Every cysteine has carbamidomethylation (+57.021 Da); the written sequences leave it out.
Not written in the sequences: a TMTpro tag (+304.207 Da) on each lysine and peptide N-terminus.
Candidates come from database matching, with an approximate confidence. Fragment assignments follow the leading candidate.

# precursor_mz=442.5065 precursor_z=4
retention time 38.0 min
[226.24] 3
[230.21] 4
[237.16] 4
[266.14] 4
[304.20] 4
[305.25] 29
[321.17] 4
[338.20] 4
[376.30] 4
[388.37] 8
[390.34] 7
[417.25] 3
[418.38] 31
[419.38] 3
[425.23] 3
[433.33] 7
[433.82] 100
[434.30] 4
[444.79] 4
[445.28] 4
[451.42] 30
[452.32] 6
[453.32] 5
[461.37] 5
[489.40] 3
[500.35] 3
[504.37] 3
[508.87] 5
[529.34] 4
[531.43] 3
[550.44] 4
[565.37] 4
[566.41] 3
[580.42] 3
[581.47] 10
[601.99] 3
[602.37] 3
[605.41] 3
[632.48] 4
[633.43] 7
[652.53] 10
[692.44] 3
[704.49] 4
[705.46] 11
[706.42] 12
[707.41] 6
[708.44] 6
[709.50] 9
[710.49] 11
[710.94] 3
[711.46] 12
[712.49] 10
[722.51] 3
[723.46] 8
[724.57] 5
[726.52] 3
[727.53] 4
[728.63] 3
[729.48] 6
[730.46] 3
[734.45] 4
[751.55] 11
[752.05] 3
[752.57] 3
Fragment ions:
418.38: b1
419.38: b1 iso1
451.42: y1
452.32: y1 iso1
565.37: y2
581.47: b2
652.53: b3
751.55: y4 or b4
Putative IDs:
1. LYAVHQEGNK, probability 99%
Mods: only the fixed ones
Calculated monoisotopic mass: 1765.9972 Da
Mass error: -0.2 ppm
Intensity explained: 21%
From protein: T-complex protein 1 subunit theta (CCT8, P50990)
Taxon: Homo sapiens
Observed mass: 1765.997 Da

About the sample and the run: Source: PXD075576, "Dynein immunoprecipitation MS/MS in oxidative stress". In terms of species, the sample is from Homo sapiens. The proteins were cleaved with trypsin. Acquisition details: instrument Orbitrap Eclipse, fragmentation HCD. Expect fragment mass errors of up to 0.5 m/z.